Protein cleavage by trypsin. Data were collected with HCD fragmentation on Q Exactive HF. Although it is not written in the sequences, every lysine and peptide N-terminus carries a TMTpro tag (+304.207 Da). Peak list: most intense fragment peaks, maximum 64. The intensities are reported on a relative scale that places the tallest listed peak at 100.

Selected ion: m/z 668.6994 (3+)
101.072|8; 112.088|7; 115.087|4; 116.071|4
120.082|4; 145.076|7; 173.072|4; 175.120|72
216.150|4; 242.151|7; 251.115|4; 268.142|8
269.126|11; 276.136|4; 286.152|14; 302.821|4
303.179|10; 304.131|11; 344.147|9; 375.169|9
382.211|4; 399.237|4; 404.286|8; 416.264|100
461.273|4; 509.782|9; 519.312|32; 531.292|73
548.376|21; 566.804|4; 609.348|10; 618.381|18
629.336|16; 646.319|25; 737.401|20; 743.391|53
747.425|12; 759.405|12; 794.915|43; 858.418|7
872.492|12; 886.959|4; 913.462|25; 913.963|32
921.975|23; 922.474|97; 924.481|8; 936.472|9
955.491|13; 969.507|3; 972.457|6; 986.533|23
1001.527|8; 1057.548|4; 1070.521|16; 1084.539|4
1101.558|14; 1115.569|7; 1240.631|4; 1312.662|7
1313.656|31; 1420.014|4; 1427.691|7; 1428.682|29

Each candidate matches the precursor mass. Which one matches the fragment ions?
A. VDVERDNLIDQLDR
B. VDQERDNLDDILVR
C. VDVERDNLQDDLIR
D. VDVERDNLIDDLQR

Option D: VDVERDNLIDDLQR. The counts of b and y ions that match are 16 for A, 4 for B, 13 for C and 19 for D.

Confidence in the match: 99%
Ions assigned: 175.12 -> y1; 303.18 -> y2; 416.26 -> y3; 531.29 -> y4; 646.32 -> y5; 759.41 -> y6; 872.49 -> y7; 986.53 -> y8; 1101.56 -> y9; 629.34 -> y10^2+; 743.39 -> y12^2+; 404.29 -> b1; 519.31 -> b2; 618.38 -> b3; 747.43 -> b4; 509.78 -> b6^2+; 566.80 -> b7^2+; 737.40 -> b10^2+; 794.92 -> b11^2+; 286.15 -> y2-NH3; 399.24 -> y3-NH3; 969.51 -> y8-NH3; 1084.54 -> y9-NH3; 1240.63 -> y10-NH3; 1001.53 -> b6-NH3; 1115.57 -> b7-NH3; 242.15 -> LQ internal; 344.15 -> DVE internal; 101.07 -> imm. Q; 112.09 -> imm. R-NH3